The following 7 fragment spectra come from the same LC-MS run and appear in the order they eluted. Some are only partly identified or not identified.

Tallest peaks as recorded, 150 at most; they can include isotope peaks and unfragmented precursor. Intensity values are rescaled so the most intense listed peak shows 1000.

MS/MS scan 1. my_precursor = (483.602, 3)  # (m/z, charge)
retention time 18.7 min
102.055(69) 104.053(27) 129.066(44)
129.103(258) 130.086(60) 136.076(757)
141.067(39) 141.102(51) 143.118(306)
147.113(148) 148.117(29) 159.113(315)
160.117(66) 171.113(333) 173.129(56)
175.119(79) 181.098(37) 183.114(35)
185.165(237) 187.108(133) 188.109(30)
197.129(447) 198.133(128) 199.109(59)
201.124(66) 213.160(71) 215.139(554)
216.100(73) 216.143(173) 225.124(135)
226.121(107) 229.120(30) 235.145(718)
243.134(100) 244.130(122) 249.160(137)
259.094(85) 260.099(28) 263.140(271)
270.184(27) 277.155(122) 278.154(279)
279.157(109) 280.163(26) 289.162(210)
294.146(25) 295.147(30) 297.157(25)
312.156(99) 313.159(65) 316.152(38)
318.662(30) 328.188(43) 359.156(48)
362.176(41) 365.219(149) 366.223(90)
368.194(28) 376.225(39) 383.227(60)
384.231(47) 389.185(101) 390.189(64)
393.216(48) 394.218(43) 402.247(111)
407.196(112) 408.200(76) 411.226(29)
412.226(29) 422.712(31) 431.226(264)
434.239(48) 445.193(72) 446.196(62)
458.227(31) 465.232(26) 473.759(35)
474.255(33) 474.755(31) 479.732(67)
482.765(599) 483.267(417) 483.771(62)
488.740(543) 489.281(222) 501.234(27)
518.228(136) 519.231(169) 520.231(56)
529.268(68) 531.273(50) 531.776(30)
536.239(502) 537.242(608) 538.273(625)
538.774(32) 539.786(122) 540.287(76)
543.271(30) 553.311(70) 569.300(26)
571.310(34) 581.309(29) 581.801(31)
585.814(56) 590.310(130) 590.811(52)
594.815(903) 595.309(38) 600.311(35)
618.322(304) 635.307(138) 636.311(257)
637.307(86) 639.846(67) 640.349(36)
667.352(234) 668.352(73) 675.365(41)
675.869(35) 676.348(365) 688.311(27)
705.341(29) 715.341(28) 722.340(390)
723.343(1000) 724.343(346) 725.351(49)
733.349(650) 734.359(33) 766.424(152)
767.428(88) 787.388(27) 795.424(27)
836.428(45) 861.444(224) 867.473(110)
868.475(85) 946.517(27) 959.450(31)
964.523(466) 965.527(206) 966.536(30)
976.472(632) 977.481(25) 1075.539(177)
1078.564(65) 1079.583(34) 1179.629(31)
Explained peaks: 175.119: y1 +R, 553.311: y4 +SYK, 277.155: y4²⁺, 667.352: y5 +N, 766.424: y6 +V, 867.473: y7 +T, 434.239: y7²⁺, 964.523: y8 +P, 1078.564: y9 +N, 539.786: y9²⁺, 590.310: y10²⁺ +T, 639.846: y11²⁺ +V, 675.365: y12²⁺ +A, 171.113: b2 +VA, 270.184: b3 +V, 946.517: y8-H2O, 473.759: y8-H2O²⁺, 474.255: y8-NH3²⁺, 531.273: y9-NH3²⁺, 581.309: y10-H2O²⁺, 581.801: y10-NH3²⁺, 143.118: a2, 136.076: Imm-Y, 474.755: y8-NH3²⁺ isotope, 531.776: y9-NH3²⁺ isotope, 540.287: y9²⁺ isotope, 590.811: y10²⁺ isotope, 640.349: y11²⁺ isotope, 668.352: y5 isotope, 675.869: y12²⁺ isotope, 767.428: y6 isotope, 868.475: y7 isotope, 965.527: y8 isotope, 966.536: y8 2nd isotope
Match: VAVTNPTVNSYKR, 99%

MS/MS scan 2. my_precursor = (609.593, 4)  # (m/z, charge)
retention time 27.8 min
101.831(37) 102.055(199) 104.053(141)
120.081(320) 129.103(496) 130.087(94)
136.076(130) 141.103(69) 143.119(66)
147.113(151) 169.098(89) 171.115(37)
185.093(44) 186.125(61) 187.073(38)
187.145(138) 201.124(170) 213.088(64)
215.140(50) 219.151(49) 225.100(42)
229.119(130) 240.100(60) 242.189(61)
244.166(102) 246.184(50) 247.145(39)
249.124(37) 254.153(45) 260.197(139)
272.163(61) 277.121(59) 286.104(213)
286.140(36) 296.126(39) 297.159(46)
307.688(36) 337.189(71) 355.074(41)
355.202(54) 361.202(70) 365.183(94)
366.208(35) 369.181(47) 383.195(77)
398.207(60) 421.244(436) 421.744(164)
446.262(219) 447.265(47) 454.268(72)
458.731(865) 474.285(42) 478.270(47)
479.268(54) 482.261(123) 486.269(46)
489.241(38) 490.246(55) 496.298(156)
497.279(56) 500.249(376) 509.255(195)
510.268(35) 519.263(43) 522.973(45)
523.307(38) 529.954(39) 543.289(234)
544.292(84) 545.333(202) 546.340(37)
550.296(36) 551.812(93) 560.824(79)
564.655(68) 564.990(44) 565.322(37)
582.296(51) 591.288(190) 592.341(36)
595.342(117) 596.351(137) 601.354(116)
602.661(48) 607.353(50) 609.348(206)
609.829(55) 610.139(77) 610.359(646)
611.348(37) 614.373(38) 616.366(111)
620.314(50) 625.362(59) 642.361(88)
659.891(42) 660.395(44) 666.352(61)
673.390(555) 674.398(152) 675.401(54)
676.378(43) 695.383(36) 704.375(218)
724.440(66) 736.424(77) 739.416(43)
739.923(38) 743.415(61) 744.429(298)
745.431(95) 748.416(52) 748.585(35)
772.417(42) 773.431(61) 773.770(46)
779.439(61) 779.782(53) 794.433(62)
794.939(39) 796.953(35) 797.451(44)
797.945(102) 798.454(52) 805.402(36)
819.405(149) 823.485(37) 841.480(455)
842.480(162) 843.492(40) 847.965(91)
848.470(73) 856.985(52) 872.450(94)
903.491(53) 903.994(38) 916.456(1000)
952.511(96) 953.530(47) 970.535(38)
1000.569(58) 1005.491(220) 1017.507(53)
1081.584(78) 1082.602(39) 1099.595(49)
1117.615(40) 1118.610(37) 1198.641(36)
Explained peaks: 147.113: y1 +K, 260.197: y2 +I, 446.262: y4 +GE, 545.333: y5 +V, 616.366: y6 +A, 673.390: y7 +G, 744.429: y8 +A, 841.480: y9 +P, 421.244: y9²⁺, 970.535: y10 +E, 736.424: y22³⁺, 779.439: y23³⁺ +E, 229.119: b2 +VE, 369.181: b4 +T[Dehydrated]G, 482.261: b5 +I, 595.342: b6 +I, 560.824: b11²⁺, 659.891: b13²⁺ +VV, 797.945: b15²⁺ +FE, 564.655: b16³⁺ +P, 129.103: y1-H2O, 130.087: y1-NH3, 242.189: y2-H2O, 952.511: y10-H2O, 1099.595: y11-H2O, 550.296: y11-H2O²⁺, 1198.641: y12-H2O, 847.965: y17-H2O²⁺, 551.812: b11-H2O²⁺, 601.354: b12-H2O²⁺, 201.124: a2, 454.268: a5, 254.153: int(T[Dehydrated]GI), 286.140: int(VGE), 297.159: int(PAGA), 383.195: int(ET[Dehydrated]GI), 398.207: int(KPGD), 102.055: Imm-E, 120.081: Imm-F, 421.744: y9²⁺ isotope, 447.265: y4 isotope, 546.340: y5 isotope, 564.990: b16³⁺ isotope, 565.322: b16³⁺ 2nd isotope, 660.395: b13²⁺ isotope, 674.398: y7 isotope, 675.401: y7 2nd isotope, 745.431: y8 isotope, 842.480: y9 isotope, 848.470: y17-H2O²⁺ isotope
Match: VET[Dehydrated]GIIKPGDKVVFEPAGAVGEIK, 60%; else VETGIIKPGD[Dehydrated]KVVFEPAGAVGEIK, 20%; else none of these, 20%
The fragments leave the site open.

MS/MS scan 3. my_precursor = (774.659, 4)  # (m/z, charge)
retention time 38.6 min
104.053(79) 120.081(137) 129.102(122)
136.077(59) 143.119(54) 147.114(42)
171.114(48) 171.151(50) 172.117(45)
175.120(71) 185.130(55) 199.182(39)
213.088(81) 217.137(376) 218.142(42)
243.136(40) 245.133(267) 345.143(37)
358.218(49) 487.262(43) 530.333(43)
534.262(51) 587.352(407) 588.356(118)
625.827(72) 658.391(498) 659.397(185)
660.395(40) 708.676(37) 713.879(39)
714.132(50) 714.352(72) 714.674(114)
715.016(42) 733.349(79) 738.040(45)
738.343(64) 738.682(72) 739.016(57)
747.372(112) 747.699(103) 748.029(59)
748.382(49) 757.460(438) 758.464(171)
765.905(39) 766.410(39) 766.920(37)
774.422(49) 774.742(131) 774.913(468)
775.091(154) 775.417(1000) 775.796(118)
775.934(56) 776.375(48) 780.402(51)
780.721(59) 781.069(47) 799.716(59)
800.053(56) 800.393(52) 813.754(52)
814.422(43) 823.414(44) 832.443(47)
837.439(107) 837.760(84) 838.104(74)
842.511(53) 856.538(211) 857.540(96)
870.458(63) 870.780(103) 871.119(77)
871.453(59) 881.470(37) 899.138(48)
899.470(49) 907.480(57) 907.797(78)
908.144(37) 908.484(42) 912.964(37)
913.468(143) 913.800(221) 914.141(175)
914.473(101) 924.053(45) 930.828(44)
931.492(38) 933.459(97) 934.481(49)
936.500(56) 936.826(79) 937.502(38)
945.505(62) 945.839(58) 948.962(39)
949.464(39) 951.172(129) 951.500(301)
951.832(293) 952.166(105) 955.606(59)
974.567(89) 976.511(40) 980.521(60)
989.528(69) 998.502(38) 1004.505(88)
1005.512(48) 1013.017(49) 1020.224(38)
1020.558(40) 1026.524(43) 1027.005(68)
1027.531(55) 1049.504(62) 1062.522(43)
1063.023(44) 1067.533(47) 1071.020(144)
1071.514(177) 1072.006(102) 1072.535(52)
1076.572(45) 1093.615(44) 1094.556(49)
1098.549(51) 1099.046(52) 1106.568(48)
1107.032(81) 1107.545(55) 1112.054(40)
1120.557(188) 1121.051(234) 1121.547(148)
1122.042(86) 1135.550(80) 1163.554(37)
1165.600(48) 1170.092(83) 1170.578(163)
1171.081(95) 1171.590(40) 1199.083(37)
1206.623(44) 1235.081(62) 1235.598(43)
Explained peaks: 175.120: y1 +R, 530.333: y4 +ELL, 587.352: y5 +G, 658.391: y6 +A, 757.460: y7 +V, 856.538: y8 +V, 955.606: y9 +V, 912.964: y18²⁺, 813.754: y23³⁺, 837.439: y24³⁺ +A, 870.458: y25³⁺ +V, 913.468: y26³⁺ +E, 951.172: y27³⁺ +I, 245.133: b2 +ML, 358.218: b3 +I, 487.262: b4 +E, 1071.020: b20²⁺, 714.352: b20³⁺, 1120.557: b21²⁺ +V, 747.372: b21³⁺, 1170.092: b22²⁺ +V, 780.402: b22³⁺, 1027.005: b19-NH3²⁺, 1062.522: b20-NH3²⁺, 1112.054: b21-NH3²⁺, 217.137: a2, 143.119: int(VA-CO), 171.114: int(VA), 243.136: int(IE), 104.053: Imm-M, 218.142: a2 isotope, 588.356: y5 isotope, 659.397: y6 isotope, 660.395: y6 2nd isotope, 758.464: y7 isotope, 857.540: y8 isotope, 913.800: y26³⁺ isotope, 914.141: y26³⁺ 2nd isotope, 914.473: y26³⁺ 3rd isotope, 951.500: y27³⁺ isotope, 951.832: y27³⁺ 2nd isotope, 952.166: y27³⁺ 3rd isotope, 1063.023: b20-NH3²⁺ isotope, 1071.514: b20²⁺ isotope, 1121.051: b21²⁺ isotope, 1121.547: b21²⁺ 2nd isotope, 1122.042: b21²⁺ 3rd isotope
Match: MLIEVAKTQEKEVGDGTTTAVVVAGELLR, carrying a calcium ion in place of two protons (+37.947 Da) at an undetermined site, 90%

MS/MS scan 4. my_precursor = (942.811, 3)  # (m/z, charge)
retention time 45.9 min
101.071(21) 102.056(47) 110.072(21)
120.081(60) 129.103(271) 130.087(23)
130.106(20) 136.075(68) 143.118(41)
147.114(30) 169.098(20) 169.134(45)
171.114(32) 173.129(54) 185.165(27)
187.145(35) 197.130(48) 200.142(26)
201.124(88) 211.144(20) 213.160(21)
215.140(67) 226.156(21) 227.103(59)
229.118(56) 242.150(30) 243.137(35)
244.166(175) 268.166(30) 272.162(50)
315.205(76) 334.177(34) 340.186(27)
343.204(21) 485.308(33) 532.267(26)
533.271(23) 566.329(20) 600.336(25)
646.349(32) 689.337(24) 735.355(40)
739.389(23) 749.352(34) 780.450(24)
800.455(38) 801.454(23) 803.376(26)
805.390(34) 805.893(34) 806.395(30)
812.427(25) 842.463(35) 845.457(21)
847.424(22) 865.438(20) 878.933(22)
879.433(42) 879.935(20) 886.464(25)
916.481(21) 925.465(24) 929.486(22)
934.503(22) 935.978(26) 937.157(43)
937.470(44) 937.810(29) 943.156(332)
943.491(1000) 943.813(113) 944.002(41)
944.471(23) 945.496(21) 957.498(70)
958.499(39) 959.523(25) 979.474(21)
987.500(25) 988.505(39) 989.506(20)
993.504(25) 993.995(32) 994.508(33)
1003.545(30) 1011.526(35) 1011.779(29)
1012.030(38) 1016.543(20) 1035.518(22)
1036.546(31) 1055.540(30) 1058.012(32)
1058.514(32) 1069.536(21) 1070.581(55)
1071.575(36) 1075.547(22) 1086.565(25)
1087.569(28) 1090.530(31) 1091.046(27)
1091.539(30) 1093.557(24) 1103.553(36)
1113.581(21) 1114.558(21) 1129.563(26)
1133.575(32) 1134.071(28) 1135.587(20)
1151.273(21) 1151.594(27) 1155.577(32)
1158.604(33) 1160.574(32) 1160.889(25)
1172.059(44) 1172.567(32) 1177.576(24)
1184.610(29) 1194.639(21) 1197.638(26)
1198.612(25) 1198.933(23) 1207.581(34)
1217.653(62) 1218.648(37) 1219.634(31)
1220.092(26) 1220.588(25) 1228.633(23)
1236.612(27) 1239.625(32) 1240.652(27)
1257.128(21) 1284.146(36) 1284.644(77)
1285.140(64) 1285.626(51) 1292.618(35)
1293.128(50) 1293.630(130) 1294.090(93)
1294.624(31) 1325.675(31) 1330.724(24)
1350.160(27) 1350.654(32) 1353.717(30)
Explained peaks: 147.114: y1 +K, 244.166: y2 +P, 315.205: y3 +A, 485.308: y5 +AV, 600.336: y6 +D, 842.463: y8 +EI, 957.498: y9 +D, 1070.581: y10 +I, 1217.653: y11 +F, 1330.724: y12 +I, 1090.530: y20²⁺, 847.424: b7, 805.390: b14²⁺, 878.933: b15²⁺ +F, 129.103: y1-H2O, 130.087: y1-NH3, 226.156: y2-H2O, 102.056: Imm-E, 120.081: Imm-F, 130.106: y1-H2O isotope, 805.893: b14²⁺ isotope, 806.395: b14²⁺ 2nd isotope, 879.433: b15²⁺ isotope, 879.935: b15²⁺ 2nd isotope, 958.499: y9 isotope, 1071.575: y10 isotope, 1218.648: y11 isotope
Match: KIFEEAEENSPSIIFIDEIDAVAPK + a sodium ion in place of a proton (+21.982 Da) (site open), 90%

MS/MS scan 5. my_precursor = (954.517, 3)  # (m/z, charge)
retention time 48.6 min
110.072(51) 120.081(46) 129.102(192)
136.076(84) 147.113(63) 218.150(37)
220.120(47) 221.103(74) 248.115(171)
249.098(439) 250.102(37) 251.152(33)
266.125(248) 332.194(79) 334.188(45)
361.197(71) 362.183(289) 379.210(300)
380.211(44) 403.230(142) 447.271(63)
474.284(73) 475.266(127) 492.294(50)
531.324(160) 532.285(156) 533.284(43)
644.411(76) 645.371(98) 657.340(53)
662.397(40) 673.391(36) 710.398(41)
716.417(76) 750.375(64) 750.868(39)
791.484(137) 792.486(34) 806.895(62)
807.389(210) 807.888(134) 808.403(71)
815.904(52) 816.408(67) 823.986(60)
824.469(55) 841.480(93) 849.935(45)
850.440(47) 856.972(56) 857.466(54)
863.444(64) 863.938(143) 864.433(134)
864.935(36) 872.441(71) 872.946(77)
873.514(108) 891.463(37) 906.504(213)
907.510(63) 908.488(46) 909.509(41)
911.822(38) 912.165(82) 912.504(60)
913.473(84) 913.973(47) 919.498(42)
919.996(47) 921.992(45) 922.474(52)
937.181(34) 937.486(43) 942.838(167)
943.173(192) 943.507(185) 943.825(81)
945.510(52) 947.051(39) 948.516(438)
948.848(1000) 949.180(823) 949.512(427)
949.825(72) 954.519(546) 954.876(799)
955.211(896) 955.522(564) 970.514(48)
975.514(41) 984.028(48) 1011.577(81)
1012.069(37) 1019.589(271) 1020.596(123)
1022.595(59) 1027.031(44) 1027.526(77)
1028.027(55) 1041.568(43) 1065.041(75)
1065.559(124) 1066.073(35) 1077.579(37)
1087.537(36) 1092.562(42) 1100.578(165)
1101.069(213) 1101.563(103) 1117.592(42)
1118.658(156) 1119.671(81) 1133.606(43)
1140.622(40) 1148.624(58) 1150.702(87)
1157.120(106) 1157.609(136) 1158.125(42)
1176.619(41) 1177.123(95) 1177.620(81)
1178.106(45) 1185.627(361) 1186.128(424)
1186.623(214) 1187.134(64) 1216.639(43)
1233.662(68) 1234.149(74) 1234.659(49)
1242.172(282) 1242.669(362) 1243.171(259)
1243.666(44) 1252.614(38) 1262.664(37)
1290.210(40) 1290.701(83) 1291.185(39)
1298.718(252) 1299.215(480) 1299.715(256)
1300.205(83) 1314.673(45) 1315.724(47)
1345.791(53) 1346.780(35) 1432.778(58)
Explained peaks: 147.113: y1 +K, 218.150: y2 +A, 332.194: y3 +N, 403.230: y4 +A, 531.324: y5 +K, 644.411: y6 +I, 791.484: y7 +F, 906.504: y8 +D, 1019.589: y9 +I, 1118.658: y10 +V, 1345.791: y12 +NL, 673.391: y12²⁺, 919.498: y17²⁺, 1065.041: y19²⁺ +YQ, 1100.578: y20²⁺ +A, 1157.120: y21²⁺ +L, 1185.627: y22²⁺ +G, 1242.172: y23²⁺ +L, 1298.718: y24²⁺ +L, 266.125: b2 +QH, 379.210: b3 +L, 492.294: b4 +L, 662.397: b6 +GL, 815.904: b15²⁺, 872.441: b16²⁺ +L, 921.992: b17²⁺ +V, 129.102: y1-H2O, 1176.619: y22-H2O²⁺, 1177.123: y22-NH3²⁺, 1233.662: y23-NH3²⁺, 1290.210: y24-NH3²⁺, 248.115: b2-H2O, 249.098: b2-NH3, 361.197: b3-H2O, 362.183: b3-NH3, 474.284: b4-H2O, 475.266: b4-NH3, 532.285: b5-NH3, 645.371: b6-NH3, 716.417: b7-NH3, 1290.701: b12-H2O, 750.375: b14-NH3²⁺, 806.895: b15-H2O²⁺, 807.389: b15-NH3²⁺, 863.444: b16-H2O²⁺, 863.938: b16-NH3²⁺, 913.473: b17-NH3²⁺, 1027.031: b19-H2O²⁺, 1027.526: b19-NH3²⁺, 948.516: precursor-H2O³⁺, 948.848: precursor-NH3³⁺, 954.519: precursor³⁺, 251.152: int(HL), 110.072: Imm-H, 120.081: Imm-F, 136.076: Imm-Y, 250.102: b2-NH3 isotope, 380.211: b3 isotope, 533.284: b5-NH3 isotope, 792.486: y7 isotope, 807.888: b15-NH3²⁺ isotope, 816.408: b15²⁺ isotope, 864.433: b16-NH3²⁺ isotope, 864.935: b16-NH3²⁺ 2nd isotope, 872.946: b16²⁺ isotope, 907.510: y8 isotope, 913.973: b17-NH3²⁺ isotope, 919.996: y17²⁺ isotope, 949.180: precursor-NH3³⁺ isotope, 949.512: precursor-NH3³⁺ 2nd isotope, 1020.596: y9 isotope, 1028.027: b19-NH3²⁺ isotope, 1119.671: y10 isotope, 1177.620: y22-NH3²⁺ isotope, 1186.128: y22²⁺ isotope, 1186.623: y22²⁺ 2nd isotope, 1187.134: y22²⁺ 3rd isotope, 1242.669: y23²⁺ isotope, 1243.171: y23²⁺ 2nd isotope, 1243.666: y23²⁺ 3rd isotope, 1299.215: y24²⁺ isotope, 1299.715: y24²⁺ 2nd isotope
Match: QHLLGLAYQGLNADNLVIDFIKANAK + a sodium ion in place of a proton (+21.982 Da) (site open), 90%

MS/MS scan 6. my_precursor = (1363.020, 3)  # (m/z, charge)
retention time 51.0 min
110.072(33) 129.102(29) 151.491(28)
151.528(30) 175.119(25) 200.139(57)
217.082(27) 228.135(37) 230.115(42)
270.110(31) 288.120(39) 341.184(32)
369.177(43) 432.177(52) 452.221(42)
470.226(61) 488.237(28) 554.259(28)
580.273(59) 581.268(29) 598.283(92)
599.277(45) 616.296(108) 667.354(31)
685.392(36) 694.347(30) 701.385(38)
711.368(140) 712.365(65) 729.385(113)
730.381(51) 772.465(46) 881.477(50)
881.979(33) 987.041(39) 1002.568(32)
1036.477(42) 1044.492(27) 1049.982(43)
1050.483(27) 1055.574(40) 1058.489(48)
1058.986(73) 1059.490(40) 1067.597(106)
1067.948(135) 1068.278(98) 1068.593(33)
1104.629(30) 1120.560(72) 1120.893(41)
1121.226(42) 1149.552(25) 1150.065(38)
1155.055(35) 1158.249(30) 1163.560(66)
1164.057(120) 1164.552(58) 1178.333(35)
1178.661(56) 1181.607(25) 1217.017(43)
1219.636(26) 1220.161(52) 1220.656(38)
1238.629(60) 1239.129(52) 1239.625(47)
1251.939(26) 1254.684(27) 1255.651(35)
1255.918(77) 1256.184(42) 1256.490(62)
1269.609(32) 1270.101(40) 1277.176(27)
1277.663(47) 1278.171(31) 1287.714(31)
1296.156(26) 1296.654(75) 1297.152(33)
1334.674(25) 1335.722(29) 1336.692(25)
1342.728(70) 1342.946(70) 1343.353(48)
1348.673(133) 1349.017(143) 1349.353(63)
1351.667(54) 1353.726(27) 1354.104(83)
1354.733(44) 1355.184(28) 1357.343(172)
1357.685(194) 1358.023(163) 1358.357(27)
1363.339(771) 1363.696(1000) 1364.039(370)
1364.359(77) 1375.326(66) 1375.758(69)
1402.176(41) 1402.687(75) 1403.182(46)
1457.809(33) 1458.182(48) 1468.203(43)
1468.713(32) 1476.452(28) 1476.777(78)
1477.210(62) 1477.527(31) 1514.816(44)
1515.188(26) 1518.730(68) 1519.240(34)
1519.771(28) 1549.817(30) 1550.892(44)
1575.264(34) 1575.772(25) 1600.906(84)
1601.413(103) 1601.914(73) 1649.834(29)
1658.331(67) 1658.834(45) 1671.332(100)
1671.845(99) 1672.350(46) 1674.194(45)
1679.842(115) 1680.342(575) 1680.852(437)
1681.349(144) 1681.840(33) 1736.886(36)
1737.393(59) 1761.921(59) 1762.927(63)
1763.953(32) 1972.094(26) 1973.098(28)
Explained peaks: 175.119: y1 +R, 772.465: y7, 1002.568: y9 +TE, 1335.722: y12 +GYI, 1761.921: y16, 881.477: y16²⁺, 1972.094: y18 +PI, 1238.629: y22²⁺, 1296.156: y23²⁺ +D, 1402.176: y25²⁺ +PD, 1679.842: y30²⁺, 288.120: b3 +EGT, 488.237: b5 +VT, 616.296: b6 +Q, 729.385: b7 +I, 1058.489: b19²⁺, 1163.560: b21²⁺ +PI, 1269.609: b23²⁺ +PD, 1671.332: y30-NH3²⁺, 270.110: b3-H2O, 369.177: b4-H2O, 470.226: b5-H2O, 598.283: b6-H2O, 599.277: b6-NH3, 711.368: b7-H2O, 1049.982: b19-NH3²⁺, 1155.055: b21-NH3²⁺, 701.385: a7, 1357.343: precursor-NH3³⁺, 110.072: Imm-H, 712.365: b7-H2O isotope, 881.979: y16²⁺ isotope, 1050.483: b19-NH3²⁺ isotope, 1058.986: b19²⁺ isotope, 1059.490: b19²⁺ 2nd isotope, 1164.057: b21²⁺ isotope, 1164.552: b21²⁺ 2nd isotope, 1239.129: y22²⁺ isotope, 1239.625: y22²⁺ 2nd isotope, 1270.101: b23²⁺ isotope, 1296.654: y23²⁺ isotope, 1297.152: y23²⁺ 2nd isotope, 1357.685: precursor-NH3³⁺ isotope, 1358.023: precursor-NH3³⁺ 2nd isotope, 1358.357: precursor-NH3³⁺ 3rd isotope, 1402.687: y25²⁺ isotope, 1403.182: y25²⁺ 2nd isotope, 1671.845: y30-NH3²⁺ isotope, 1672.350: y30-NH3²⁺ 2nd isotope, 1762.927: y16 isotope, 1973.098: y18 isotope
Match: EGTVTQIPILTMPDDDITHPIPDLTGYITEGQIVLSR with a calcium ion in place of two protons (+37.947 Da); the site is not settled, 40%; else none of these, 60%

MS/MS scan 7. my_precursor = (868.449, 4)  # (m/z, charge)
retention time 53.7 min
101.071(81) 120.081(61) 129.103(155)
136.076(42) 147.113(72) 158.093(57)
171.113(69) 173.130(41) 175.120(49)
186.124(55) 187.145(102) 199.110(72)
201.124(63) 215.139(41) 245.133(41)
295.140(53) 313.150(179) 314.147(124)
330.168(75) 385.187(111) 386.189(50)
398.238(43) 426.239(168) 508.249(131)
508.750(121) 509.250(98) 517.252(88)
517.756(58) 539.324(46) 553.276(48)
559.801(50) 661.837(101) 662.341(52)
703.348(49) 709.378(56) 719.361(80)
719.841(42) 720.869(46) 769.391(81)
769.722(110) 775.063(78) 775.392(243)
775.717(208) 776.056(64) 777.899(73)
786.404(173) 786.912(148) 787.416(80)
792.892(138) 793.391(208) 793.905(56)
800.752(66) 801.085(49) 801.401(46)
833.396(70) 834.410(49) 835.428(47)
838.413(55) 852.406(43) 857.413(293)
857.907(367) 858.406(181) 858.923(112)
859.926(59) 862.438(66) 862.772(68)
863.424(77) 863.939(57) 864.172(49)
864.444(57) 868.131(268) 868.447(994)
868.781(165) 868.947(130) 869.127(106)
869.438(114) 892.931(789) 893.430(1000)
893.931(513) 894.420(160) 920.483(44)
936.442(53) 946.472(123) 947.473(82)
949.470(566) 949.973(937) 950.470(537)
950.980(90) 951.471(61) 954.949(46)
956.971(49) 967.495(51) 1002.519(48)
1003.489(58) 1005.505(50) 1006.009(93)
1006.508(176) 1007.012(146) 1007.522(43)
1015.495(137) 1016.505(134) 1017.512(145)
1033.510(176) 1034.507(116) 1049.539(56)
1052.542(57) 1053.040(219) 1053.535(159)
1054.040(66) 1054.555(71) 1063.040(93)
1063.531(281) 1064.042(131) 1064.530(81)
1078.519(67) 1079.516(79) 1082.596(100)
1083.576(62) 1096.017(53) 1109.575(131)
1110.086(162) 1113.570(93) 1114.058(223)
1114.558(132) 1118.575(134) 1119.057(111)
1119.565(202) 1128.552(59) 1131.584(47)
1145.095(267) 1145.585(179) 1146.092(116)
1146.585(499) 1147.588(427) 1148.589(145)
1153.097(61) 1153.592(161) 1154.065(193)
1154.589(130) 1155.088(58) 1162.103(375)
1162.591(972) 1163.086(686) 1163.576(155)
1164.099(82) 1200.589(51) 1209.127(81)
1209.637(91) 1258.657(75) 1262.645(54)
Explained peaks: 175.120: y1 +R, 553.276: y5, 709.378: y6 +R, 838.413: y7 +E, 661.837: y11²⁺, 719.361: y12²⁺ +D, 792.892: y13²⁺ +F, 857.413: y14²⁺ +E, 892.931: y15²⁺ +A, 949.470: y16²⁺ +L, 1006.009: y17²⁺ +L, 1063.040: y18²⁺ +N, 1113.570: y19²⁺ +T, 1162.103: y20²⁺ +P, 775.063: y20³⁺, 833.396: b7, 946.472: b8 +I, 1033.510: b9 +S, 517.252: b9²⁺, 1146.585: b10 +L, 786.404: b14²⁺, 158.093: y1-NH3, 1063.531: y9-NH3, 1153.097: y20-H2O²⁺, 1153.592: y20-NH3²⁺, 769.391: b7-CH4SO, 1015.495: b9-H2O, 508.249: b9-H2O²⁺, 1082.596: b10-CH4SO, 1128.552: b10-H2O, 720.869: b13-H2O²⁺, 777.899: b14-NH3²⁺, 1005.505: a9, 863.424: precursor-H2O⁴⁺, 295.140: int(PTN-H2O), 313.150: int(PTN), 426.239: int(LPTN), 539.324: int(PTNLL), 120.081: Imm-F, 136.076: Imm-Y, 508.750: b9-H2O²⁺ isotope, 509.250: b9-H2O²⁺ 2nd isotope, 517.756: b9²⁺ isotope, 662.341: y11²⁺ isotope, 775.392: y20³⁺ isotope, 786.912: b14²⁺ isotope, 787.416: b14²⁺ 2nd isotope, 793.391: y13²⁺ isotope, 893.430: y15²⁺ isotope, 893.931: y15²⁺ 2nd isotope, 947.473: b8 isotope, 949.973: y16²⁺ isotope, 950.470: y16²⁺ 2nd isotope, 950.980: y16²⁺ 3rd isotope, 1006.508: y17²⁺ isotope, 1007.012: y17²⁺ 2nd isotope, 1007.522: y17²⁺ 3rd isotope, 1016.505: b9-H2O isotope, 1017.512: b9-H2O 2nd isotope, 1034.507: b9 isotope, 1064.530: y9-NH3 isotope, 1147.588: b10 isotope, 1148.589: b10 2nd isotope
Match: VDM[Oxidation]DRISISLPTNLLAEFDEIIEERGYASR with an M+2 precursor, 90%; else VDM[Oxidation]DRISISLPTN[Deamidated]LLAEFDEIIEERGYASR with an M+1 precursor, 10%
Deamidation and a 13C precursor both add about 1 Da.

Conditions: The study covers Nitratidesulfovibrio vulgaris str. Hildenborough and Methanococcus maripaludis S2. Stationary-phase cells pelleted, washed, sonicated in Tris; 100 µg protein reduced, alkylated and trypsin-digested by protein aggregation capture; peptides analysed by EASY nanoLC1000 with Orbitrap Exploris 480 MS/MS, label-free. Sample conditions: treatment: monoculture; material: whole cells; medium: CCMA medium, anaerobic, 37 °C; time: stationary phase. The proteins had been digested by trypsin. MS/MS on Orbitrap Exploris 480, fragmentation by HCD.